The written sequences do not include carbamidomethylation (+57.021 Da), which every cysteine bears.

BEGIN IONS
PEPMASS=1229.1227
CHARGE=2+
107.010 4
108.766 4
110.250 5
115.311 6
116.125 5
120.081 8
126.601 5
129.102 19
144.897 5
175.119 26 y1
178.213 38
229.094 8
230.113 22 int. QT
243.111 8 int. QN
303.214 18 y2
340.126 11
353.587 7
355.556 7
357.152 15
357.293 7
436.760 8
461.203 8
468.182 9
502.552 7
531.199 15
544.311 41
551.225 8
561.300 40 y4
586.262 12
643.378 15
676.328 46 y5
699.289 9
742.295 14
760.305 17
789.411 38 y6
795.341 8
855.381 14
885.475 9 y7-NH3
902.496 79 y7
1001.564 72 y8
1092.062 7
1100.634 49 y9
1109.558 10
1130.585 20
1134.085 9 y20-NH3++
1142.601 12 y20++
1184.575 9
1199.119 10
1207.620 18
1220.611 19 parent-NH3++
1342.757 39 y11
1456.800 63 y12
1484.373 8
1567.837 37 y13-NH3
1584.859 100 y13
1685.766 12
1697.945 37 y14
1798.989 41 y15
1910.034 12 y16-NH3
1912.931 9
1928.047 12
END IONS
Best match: [Acetyl]-MGGN[Deamidated]QQTIQNLEVVLIDEEKR (confidence 80%) or [Acetyl]-MGGNQ[Deamidated]QTIQNLEVVLIDEEKR (confidence 20%)
The peaks do not settle the modification site.
Precursor neutral mass: 2456.231 Da

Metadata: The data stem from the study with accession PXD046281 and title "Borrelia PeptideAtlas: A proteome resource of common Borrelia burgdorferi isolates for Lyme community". Species: Borreliella burgdorferi. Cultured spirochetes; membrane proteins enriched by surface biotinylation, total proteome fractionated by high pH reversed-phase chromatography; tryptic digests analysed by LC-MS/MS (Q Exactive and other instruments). Sample details: run type: fraction series; strain: B31-5A4; extract: total proteome, high pH reversed-phase fractionation; fraction: fraction 13.